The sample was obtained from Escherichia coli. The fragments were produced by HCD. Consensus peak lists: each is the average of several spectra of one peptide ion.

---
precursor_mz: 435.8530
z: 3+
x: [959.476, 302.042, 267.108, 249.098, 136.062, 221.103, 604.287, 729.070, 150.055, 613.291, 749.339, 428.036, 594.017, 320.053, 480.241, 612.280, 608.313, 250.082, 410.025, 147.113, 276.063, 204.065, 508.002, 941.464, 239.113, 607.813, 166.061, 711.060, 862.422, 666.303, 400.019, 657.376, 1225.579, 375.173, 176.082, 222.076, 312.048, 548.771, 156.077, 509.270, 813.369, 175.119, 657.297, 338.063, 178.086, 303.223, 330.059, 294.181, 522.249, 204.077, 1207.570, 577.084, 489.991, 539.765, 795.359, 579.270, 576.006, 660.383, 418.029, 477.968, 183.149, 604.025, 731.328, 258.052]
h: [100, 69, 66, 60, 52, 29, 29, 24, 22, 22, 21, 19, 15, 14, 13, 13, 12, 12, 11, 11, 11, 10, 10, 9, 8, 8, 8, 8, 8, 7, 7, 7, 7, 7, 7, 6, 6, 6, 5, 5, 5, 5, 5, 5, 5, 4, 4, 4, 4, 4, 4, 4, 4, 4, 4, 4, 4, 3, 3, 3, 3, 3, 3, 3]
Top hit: EHPLH[Phospho]CAGSFK (near certain, 99%)
PTMs: phosphorylation on H5 | Molecular formula: C54H81N16O18PS | Theoretical neutral mass: 1304.5373 Da | Intensity explained: 20% | Bond coverage: 5 of 10 | Organism: Escherichia coli | Residues whose order the peaks leave open: E1-H2, P3-H5, A7-S9
Fragment matches: 147.113 -> y1; 239.113 -> a2; 249.098 -> b2-H2O; 267.108 -> b2; 294.181 -> y2; 509.270 -> y5; 612.280 -> y6